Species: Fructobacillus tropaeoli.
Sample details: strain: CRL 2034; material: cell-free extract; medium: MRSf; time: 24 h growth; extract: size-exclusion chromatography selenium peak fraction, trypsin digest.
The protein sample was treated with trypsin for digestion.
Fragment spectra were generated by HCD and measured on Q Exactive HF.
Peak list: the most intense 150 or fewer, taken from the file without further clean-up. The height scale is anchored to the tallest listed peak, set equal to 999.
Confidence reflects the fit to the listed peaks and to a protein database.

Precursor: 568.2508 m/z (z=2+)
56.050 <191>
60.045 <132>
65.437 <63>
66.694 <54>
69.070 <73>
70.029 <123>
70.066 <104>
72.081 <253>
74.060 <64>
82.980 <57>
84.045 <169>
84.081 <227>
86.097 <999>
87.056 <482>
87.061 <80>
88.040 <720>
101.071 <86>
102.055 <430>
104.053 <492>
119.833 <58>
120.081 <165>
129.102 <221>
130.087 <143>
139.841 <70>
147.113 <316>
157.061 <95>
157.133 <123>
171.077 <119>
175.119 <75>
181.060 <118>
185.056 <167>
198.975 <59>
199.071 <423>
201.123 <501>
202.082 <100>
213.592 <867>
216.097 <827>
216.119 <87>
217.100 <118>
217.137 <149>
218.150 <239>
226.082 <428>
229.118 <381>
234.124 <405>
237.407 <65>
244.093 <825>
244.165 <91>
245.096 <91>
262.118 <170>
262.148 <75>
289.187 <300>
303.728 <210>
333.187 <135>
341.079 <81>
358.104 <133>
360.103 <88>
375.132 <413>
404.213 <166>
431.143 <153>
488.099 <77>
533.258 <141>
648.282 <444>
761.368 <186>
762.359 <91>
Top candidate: NEMIDEDAAK, near certain
Chemical formula: C45H74N12O20S | Precursor mass error: +0.7 ppm | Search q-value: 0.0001 | Protein match: DNA-directed RNA polymerase subunit beta' (rpoC, A0A3F3H2A3) | Residues: 866-875 | Precursor neutral mass: 1134.487 Da | Residues whose order the peaks leave open: N1-E2
Fragment assignments: 147.113 [y1], 218.150 [y2], 289.187 [y3], 404.213 [y4], 533.258 [y5], 648.282 [y6], 761.368 [y7], 244.093 [b2], 375.132 [b3], 129.102 [y1-H2O], 130.087 [y1-NH3], 201.123 [y2-NH3], 226.082 [b2-H2O], 358.104 [b3-NH3], 87.056 [a1], 216.097 [a2], 229.118 [internal-ID], 360.103 [internal-DED], 431.143 [internal-DEDA], 84.045 [immonium E-H2O], 84.081 [immonium K-NH3], 86.097 [immonium L/I], 88.040 [immonium D], 102.055 [immonium E], 104.053 [immonium M], 217.100 [a2 13C], 245.096 [b2 13C]